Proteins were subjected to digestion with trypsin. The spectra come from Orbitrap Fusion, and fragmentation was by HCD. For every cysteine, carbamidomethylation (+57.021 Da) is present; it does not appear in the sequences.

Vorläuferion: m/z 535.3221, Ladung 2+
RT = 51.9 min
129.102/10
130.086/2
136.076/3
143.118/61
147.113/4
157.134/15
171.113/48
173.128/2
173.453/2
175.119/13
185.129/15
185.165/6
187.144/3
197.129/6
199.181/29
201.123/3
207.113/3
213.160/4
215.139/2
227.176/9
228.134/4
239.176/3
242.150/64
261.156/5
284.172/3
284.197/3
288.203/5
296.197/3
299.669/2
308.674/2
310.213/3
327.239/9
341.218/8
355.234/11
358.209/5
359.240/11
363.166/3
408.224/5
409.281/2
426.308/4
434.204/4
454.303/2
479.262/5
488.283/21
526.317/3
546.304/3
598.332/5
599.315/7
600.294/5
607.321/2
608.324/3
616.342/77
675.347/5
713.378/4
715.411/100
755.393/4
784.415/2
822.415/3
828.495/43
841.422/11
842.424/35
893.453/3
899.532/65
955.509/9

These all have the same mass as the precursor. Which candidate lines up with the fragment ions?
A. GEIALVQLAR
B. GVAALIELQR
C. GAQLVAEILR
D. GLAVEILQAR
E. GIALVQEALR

Candidate E, GIALVQEALR.

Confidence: 0.99
Peaks accounted for: {"y6": 715.41, "y5": 616.34, "y8": 899.53, "b3": 242.15, "a2": 143.12, "b2": 171.11, "y7": 828.50, "y4": 488.28, "internal IA": 185.13, "internal IA-CO": 157.13, "y1": 175.12, "y3": 359.24, "b4": 355.23, "a4": 327.24, "internal LVQ": 341.22, "y5-NH3": 599.32, "internal LV-CO": 185.17, "y6^2+": 358.21, "y5-H2O": 598.33, "y2": 288.20, "internal VQ": 228.13, "a5": 426.31, "internal LV": 213.16, "internal ALV": 284.20, "prec-H2O^2+": 526.32, "b5": 454.30, "y5-H2O^2+": 299.67, "y5^2+": 308.67}
Likely also present: KGFNVEFAINMAHK (3+), giving y1 147.11, y2 284.17, b5 546.30, y5 600.29, b6 675.35, y6 713.38, y7 784.42, b7 822.42, b8 893.45